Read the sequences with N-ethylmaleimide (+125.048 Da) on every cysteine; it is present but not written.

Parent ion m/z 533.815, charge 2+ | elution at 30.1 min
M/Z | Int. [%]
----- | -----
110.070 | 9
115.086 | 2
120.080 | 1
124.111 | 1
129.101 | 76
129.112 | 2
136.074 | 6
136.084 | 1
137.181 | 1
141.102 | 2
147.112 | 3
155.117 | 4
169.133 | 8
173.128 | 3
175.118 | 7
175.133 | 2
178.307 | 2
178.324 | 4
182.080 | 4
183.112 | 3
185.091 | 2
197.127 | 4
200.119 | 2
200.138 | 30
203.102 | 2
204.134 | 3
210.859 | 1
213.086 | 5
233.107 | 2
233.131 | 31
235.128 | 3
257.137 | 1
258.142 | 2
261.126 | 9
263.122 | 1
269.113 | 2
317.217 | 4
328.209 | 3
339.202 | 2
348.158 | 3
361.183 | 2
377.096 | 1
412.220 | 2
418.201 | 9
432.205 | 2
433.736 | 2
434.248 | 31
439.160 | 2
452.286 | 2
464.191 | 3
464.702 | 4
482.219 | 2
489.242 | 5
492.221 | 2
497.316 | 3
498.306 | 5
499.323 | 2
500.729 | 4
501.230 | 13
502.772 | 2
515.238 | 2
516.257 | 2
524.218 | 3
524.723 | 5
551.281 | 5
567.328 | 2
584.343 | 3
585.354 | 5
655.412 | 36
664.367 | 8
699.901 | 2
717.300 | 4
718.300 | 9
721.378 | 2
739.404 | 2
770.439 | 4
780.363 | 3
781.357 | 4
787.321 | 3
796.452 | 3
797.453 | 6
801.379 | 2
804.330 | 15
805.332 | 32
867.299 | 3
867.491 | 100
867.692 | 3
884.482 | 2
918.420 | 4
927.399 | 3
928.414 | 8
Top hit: AKPDPQLLGK 99%
PTMs: none; Calculated mass: 1065.6182 Da; Measured neutral mass: 1065.615 Da
Interpreted peaks: 129.101 [y1-H2O], 147.112 [y1], 183.112 [b2-NH3], 200.138 [b2], 204.134 [y2], 317.217 [y3], 328.209 [y6^2], 339.202 [internal PQL], 412.220 [b4], 434.248 [y8^2], 452.286 [internal PQLL], 498.306 [y9^2], 551.281 [internal PDPQL], 655.412 [y6], 664.367 [internal PDPQLL], 770.439 [y7], 867.491 [y8]

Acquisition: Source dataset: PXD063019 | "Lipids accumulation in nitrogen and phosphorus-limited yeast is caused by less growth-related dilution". The study's record names Yarrowia lipolytica and Rhodotorula toruloides. Recorded for this sample: strain: IFO0880; material: cells; method: label-free data-dependent acquisition, Orbitrap Fusion Lumos. Proteins were subjected to digestion with trypsin. Fragmentation = HCD.